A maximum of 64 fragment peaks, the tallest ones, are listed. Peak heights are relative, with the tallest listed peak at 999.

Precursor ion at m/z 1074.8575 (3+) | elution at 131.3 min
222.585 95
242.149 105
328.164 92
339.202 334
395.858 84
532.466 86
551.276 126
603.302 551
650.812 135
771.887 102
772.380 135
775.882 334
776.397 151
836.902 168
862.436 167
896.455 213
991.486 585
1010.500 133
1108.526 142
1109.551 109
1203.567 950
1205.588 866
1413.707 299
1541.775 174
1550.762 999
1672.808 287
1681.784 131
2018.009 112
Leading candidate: RYLGDASVEPDPLQMPTFPPDYGFPERK 0.90
Chemical formula: C147H216N36O44S; Calculated mass: 3221.5492 Da; Precursor mass error: +0.5 ppm; Explained intensity: 87%; Bond coverage: 10 of 27; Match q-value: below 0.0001; Protein: NADH dehydrogenase [ubiquinone] 1 beta subcomplex subunit 7 (NDUFB7, P17568); Species: Homo sapiens; Measured neutral mass: 3221.551 Da; Residues whose order the peaks leave open: R1-V8, P10-D11, P16-F18, P20-D21, Y22-K28
Peak identities:
* 242.149 = internal LQ
* 339.202 = internal PLQ
* 603.302 = y10++
* 650.812 = b12++
* 775.882 = y13++
* 836.902 = b15++
* 862.436 = b8
* 896.455 = y7
* 991.486 = b9
* 1010.500 = y17++
* 1108.526 = y9
* 1203.567 = b11
* 1205.588 = y10
* 1413.707 = b13
* 1541.775 = b14
* 1550.762 = y13
* 1672.808 = b15
* 1681.784 = y14
* 2018.009 = b18

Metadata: Species listed for the study: Homo sapiens and Mus musculus. Enzyme: trypsin. Instrument of acquisition: Q Exactive.